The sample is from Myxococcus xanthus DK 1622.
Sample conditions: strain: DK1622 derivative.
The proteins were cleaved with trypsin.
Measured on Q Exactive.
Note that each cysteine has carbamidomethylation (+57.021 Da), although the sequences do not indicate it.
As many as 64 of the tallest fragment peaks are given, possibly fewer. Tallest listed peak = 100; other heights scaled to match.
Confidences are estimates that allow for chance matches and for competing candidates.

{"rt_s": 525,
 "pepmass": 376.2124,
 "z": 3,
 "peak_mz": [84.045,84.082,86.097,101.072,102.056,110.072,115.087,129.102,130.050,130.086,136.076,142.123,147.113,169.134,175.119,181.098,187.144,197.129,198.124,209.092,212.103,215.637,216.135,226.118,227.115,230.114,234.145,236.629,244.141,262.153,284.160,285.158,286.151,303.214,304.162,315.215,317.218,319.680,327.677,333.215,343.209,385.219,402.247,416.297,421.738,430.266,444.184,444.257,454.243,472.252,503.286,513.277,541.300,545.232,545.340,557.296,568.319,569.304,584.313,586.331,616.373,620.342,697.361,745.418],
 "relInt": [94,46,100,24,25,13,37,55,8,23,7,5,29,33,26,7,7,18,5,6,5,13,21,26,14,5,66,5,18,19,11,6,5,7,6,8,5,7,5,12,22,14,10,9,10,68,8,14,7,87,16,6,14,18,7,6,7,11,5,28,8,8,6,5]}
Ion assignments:
| m/z | ion |
|---|---|
| 84.045 | imm(E-H2O) |
| 472.252 | b4 |
| 430.266 | y4 |
| 234.145 | y2 |
| 129.102 | y1-H2O |
| 84.082 | imm(K-NH3) |
| 147.113 | y1 |
| 102.056 | imm(E) |
| 101.072 | imm(Q) |
| 130.086 | y1-NH3 |
| 343.209 | b3 |
| 216.135 | y2-H2O |
| 244.141 | b2 |
| 444.257 | a4 |
| 227.115 | b2-NH3 |
| 541.300 | y5-NH3 |
| 215.637 | y4++ |
| 333.215 | y3 |
| 569.304 | b5 |
| 284.160 | internal PVS |
| 315.215 | a3 |
| 454.243 | b4-H2O |
| 319.680 | y6-NH3++ |
| 697.361 | b6 |
| 285.158 | b5++ |
| 236.629 | b4++ |
Candidate peptides: {"SRVEPQPVSK": "firm"}
Formula: C48H83N15O16
Precursor mass error: +1.0 ppm
Intensity explained: 58%
Bond coverage: 8 of 9
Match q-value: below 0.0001
Protein: Long-chain-fatty-acid CoA ligase (MXAN_1528, Q1DC43)
Protein positions: 416-425
Observed mass: 1125.615 Da
Order not shown by the fragments: S1-R2
Probable co-eluting peptide: REVQAELKR (3+), giving y1 175.119, b2 286.151, y2 303.214, b3 385.219, y3 416.297, b4 513.277, y4 545.340, b5 584.313